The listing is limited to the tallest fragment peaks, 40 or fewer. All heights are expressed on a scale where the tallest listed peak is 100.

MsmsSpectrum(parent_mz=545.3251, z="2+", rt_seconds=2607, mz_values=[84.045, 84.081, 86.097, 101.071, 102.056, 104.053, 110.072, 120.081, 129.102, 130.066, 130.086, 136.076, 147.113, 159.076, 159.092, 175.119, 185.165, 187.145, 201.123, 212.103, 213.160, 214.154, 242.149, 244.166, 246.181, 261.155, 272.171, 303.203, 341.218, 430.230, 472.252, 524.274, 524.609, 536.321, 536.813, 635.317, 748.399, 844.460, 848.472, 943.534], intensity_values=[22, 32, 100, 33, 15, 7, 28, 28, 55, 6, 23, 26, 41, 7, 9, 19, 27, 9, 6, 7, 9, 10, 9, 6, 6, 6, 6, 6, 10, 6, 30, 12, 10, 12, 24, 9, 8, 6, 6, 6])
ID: QLFRIEGVK - 0.98
Modified residues: none
Calculated mass: 1088.6342 Da
Mass error: +1.3 ppm
Share of listed intensity explained: 61%
Bonds covered: 4 of 8
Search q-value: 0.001
Protein match: NFU1 iron-sulfur cluster scaffold homolog, mitochondrial (NFU1, Q9UMS0)
Protein positions: 102-110
Organism: Homo sapiens
Measured neutral mass: 1088.636 Da
Stretches of unproven order: Q1-L2, F3-E6
Peak identities: 147.11 is y1, 246.18 is y2, 303.20 is y3, 242.15 is b2, 844.46 is b7, 943.53 is b8, 129.10 is y1-H2O, 130.09 is y1-NH3, 101.07 is a1, 214.15 is a2, 536.32 is parent-H2O++, 536.81 is parent-NH3++, 84.05 is imm E-H2O, 84.08 is imm K-NH3, 86.10 is imm L/I, 102.06 is imm E, 120.08 is imm F

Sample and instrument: The sample was prepared from Homo sapiens. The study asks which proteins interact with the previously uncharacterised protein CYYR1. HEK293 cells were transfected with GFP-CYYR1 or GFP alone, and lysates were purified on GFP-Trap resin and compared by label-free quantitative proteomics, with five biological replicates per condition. Experimental condition: strain: HEK293; material: cell lysate; extract: GFP-Trap affinity pull-down. Proteolytic enzyme: trypsin. MS instrument: Q Exactive HF-X | fragmentation: HCD.